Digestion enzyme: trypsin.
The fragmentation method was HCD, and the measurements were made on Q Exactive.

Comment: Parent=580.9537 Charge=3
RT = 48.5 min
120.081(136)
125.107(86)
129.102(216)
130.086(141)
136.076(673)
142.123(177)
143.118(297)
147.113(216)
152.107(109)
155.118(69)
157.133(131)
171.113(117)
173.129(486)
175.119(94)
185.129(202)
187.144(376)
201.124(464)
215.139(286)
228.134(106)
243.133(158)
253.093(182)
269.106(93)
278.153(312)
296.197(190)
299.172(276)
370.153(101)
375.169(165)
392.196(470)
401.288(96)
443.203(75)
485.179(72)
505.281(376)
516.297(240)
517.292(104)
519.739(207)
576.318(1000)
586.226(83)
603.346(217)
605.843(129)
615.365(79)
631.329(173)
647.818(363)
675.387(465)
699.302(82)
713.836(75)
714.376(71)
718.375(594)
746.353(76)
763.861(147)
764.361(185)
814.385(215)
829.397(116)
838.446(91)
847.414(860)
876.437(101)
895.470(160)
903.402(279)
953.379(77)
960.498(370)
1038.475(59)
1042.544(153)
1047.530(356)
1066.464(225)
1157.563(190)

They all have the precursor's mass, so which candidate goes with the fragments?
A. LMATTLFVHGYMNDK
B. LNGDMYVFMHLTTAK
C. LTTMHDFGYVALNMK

Answer: C

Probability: 99%
Peak assignments: 576.32 y5, 136.08 immonium Y, 392.20 y3, 675.39 y6, 187.14 a2, 505.28 y4, 647.82 y11++, 278.15 y2, 143.12 int VA-CO, 215.14 b2, 903.40 b8, 299.17 int ALN, 1066.46 b9, 129.10 y1-H2O, 147.11 y1, 814.39 y14++, 185.13 int AL, 1157.56 y10, 764.36 y13++ M+1, 253.09 int HD, 375.17 y3-NH3, 895.47 y8, 1042.54 y9, 763.86 y13++, 130.09 y1-NH3, 120.08 immonium F, 157.13 int AL-CO, 171.11 int VA, 228.13 int LN, 370.15 int TMH, 269.11 int MH, 838.45 y7, 443.20 b8-H2O++, 485.18 int TMHD, 1038.48 a9